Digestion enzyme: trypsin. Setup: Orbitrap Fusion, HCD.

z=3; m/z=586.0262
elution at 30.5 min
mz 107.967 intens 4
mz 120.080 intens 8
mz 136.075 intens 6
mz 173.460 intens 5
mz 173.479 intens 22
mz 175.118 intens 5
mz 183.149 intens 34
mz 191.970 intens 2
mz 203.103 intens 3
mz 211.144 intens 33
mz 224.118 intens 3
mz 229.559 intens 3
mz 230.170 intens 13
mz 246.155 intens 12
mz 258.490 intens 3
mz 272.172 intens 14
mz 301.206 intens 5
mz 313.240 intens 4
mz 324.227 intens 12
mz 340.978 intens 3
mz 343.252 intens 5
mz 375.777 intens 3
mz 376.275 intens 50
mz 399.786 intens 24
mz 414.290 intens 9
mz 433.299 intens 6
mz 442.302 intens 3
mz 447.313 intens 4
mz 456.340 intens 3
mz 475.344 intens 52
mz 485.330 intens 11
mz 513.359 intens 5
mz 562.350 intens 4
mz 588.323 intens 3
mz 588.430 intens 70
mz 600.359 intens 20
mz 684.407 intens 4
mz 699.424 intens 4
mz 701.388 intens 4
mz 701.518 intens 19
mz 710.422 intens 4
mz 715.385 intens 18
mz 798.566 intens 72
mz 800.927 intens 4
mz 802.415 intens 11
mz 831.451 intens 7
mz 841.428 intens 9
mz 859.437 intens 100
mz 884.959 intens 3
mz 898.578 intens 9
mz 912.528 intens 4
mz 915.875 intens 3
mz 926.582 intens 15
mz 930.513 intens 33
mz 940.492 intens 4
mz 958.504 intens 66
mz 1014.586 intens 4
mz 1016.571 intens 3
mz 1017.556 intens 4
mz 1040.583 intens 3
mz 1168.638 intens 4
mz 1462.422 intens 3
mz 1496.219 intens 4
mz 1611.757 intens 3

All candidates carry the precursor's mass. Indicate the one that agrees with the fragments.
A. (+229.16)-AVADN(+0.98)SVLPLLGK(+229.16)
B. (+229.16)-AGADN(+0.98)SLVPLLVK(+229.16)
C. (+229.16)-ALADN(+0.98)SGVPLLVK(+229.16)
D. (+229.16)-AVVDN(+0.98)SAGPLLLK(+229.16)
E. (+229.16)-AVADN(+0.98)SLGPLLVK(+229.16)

C. Per candidate, the matched b and y ions number 3 for A, 10 for B, 15 for C, 2 for D and 9 for E.

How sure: 99%
Matched peaks: 183.15 (int PL-CO); 211.14 (int PL); 230.17 (intact tag); 301.21 (b_1); 324.23 (int PLL); 376.28 (y_1); 399.79 (y_5++); 414.29 (b_2); 475.34 (y_2); 485.33 (b_3); 588.43 (y_3); 600.36 (b_4); 701.52 (y_4); 715.39 (b_5); 798.57 (y_5); 802.42 (b_6); 841.43 (b_7-H2O); 859.44 (b_7); 930.51 (a_8); 940.49 (b_8-H2O); 958.50 (b_8); 1168.64 (b_10)